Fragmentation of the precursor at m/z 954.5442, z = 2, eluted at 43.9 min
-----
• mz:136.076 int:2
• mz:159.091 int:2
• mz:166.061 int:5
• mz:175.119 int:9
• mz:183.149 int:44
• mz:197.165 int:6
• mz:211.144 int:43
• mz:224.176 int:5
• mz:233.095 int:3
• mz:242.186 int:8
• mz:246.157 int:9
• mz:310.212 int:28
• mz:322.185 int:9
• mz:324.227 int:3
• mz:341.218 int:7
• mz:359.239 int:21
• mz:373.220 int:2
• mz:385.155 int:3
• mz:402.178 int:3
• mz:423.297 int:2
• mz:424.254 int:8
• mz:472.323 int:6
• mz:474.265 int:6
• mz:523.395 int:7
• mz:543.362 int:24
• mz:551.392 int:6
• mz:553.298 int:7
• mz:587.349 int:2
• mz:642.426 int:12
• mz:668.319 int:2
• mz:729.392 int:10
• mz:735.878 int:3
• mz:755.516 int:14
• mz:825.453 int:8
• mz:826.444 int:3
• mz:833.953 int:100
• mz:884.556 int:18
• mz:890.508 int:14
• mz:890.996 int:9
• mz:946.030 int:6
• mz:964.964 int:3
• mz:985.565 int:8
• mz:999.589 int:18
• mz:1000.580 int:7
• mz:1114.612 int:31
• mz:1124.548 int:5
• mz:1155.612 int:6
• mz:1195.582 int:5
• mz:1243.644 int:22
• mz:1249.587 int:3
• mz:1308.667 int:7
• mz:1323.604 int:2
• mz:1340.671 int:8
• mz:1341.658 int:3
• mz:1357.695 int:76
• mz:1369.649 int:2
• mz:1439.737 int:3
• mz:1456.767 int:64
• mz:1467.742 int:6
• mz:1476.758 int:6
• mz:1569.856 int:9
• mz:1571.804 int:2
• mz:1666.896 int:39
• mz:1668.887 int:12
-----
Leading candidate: KLPIVNEDDELVAIIAR
P(correct): 0.99
Modified residues: none
Theoretical neutral mass: 1907.0728 Da
Cleavages seen: 16 of 16
Order not shown by the fragments: none
Explained peaks: 175.119: y1 | 246.157: y2 | 359.239: y3 | 472.323: y4 | 543.362: y5 | 642.426: y6 | 755.516: y7 | 884.556: y8 | 999.589: y9 | 1114.612: y10 | 1243.644: y11 | 1357.695: y12 | 1456.767: y13 | 1569.856: y14 | 1666.896: y15 | 833.953: y15++ | 890.508: y16++ | 242.186: b2 | 551.392: b5 | 1340.671: y12-NH3 | 1439.737: y13-NH3 | 825.453: y15-NH3++ | 224.176: b2-H2O | 523.395: a5 | 946.030: parent-NH3++ | 183.149: int(LP-CO) | 211.144: int(LP) | 310.212: int(PIV) | 324.227: int(LPI) | 423.297: int(LPIV) | 424.254: int(PIVN) | 553.298: int(PIVNE)

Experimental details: The sample was sourced from Homo sapiens. Conditions of this sample: run type: fraction series; strain: Hep3B; material: cells; health: hepatocellular carcinoma; method: Q Exactive, data-dependent LC-MS/MS; fraction: fraction 8. Fragmentation by HCD.